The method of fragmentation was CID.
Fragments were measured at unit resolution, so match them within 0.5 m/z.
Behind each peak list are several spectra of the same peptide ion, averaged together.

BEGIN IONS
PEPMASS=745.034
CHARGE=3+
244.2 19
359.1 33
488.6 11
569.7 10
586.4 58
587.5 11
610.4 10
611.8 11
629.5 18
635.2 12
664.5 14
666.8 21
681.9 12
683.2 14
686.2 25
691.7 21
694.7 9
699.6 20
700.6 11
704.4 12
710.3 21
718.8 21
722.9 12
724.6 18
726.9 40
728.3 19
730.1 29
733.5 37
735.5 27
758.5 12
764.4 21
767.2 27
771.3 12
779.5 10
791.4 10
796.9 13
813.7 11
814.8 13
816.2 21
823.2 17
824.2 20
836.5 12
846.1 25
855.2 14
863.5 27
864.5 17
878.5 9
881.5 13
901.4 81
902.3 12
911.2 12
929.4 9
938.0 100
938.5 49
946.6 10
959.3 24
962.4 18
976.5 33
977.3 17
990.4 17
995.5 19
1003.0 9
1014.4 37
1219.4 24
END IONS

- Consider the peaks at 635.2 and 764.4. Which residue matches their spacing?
  The residue mass of glutamate (E) is 129.0, which matches the gap of 129.2.

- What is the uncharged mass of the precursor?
  2232.080 Da, from (m/z − 1.00728) × 3.

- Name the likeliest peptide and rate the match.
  {"DNIYEEVLDQIDSLNLDPK": 0.99}

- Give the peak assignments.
  y2 (244.2), y3 (359.1), y5 (586.4), y5 isotope (587.5), b10++ (610.4), y11++ (629.5), b5 (635.2), b11++ (666.8), y12++ (686.2), y6 (699.6), y6 isotope (700.6), b12++ (724.6), y13++ (735.5), b6 (764.4), b7 (863.5), b15++ (881.5), y8 (901.4), y8 isotope (902.3), b16++ (938.0), b8 (976.5), b17++ (995.5), y17++ (1003.0), y9 (1014.4), b10 (1219.4)

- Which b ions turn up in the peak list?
  b5, b6, b7, b8, b10, b11, b12, b15, b16 and b17.